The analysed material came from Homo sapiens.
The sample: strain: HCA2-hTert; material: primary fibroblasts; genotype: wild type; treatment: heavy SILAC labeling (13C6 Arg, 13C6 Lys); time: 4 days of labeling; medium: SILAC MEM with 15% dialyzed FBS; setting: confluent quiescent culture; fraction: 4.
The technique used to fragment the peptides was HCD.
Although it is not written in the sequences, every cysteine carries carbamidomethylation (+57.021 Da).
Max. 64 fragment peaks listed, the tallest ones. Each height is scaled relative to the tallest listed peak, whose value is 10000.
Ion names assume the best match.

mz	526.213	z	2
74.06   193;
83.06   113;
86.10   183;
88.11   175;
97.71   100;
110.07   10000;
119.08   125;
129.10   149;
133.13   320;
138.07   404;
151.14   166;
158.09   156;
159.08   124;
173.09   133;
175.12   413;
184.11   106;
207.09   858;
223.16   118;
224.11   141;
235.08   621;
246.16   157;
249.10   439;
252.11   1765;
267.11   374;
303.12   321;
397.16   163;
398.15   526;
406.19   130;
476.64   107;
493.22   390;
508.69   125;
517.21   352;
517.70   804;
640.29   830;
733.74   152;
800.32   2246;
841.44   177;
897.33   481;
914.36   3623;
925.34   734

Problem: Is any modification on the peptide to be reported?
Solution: No.

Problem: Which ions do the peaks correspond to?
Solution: y1 +R at 175.12 | y2 +A at 246.16 | y3 +C at 406.19 | y4 +S at 493.22 | y5 +F at 640.29 | y6 +C at 800.32 | y7 +N at 914.36 | b2 +HN at 252.11 | y1-17 at 158.09 | y7-17 at 897.33 | b2-17 at 235.08 | a2 at 224.11 | precursor-18^2+ at 517.21 | precursor-17^2+ at 517.70 | Imm-H at 110.07

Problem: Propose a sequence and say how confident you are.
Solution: HNCFSCAR
Match probability: 0.99

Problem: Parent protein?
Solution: Four and a half LIM domains protein 3 (FHL3, Q13643), residues 246 to 253.

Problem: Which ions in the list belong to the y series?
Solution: y1, y2, y3, y4, y5, y6 and y7.